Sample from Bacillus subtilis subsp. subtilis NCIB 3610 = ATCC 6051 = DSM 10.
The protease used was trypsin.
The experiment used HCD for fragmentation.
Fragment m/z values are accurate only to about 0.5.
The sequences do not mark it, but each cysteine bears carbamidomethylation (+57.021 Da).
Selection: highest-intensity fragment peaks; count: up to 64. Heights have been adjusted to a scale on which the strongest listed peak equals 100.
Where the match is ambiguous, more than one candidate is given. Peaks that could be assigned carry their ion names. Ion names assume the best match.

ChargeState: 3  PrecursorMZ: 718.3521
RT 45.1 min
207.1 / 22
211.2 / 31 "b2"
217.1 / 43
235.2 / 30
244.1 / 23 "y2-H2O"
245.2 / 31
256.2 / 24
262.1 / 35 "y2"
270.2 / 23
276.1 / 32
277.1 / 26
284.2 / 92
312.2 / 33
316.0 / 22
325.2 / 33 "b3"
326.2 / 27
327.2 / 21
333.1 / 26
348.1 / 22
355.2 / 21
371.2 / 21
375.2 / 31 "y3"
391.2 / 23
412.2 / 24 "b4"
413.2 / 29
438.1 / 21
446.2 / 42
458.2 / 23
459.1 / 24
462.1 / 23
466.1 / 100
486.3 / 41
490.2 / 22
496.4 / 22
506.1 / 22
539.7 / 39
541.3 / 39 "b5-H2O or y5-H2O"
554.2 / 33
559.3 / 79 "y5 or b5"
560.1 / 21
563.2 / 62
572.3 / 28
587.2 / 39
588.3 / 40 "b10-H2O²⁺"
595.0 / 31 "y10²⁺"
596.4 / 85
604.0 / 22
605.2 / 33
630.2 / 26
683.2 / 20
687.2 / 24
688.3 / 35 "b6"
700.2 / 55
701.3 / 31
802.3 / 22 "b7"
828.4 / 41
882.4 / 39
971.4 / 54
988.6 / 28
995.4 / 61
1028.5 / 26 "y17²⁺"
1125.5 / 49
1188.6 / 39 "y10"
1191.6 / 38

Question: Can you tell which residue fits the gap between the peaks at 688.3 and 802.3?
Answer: Observed difference: 114.0. Matching residue: asparagine (N). Residue mass: 114.0.

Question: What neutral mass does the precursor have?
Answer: With 1.00728 as the proton mass, (m/z − 1.00728) × 3 = 2152.034 Da.

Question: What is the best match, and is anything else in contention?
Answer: PINSFENYPMSWKPSIDK - 99%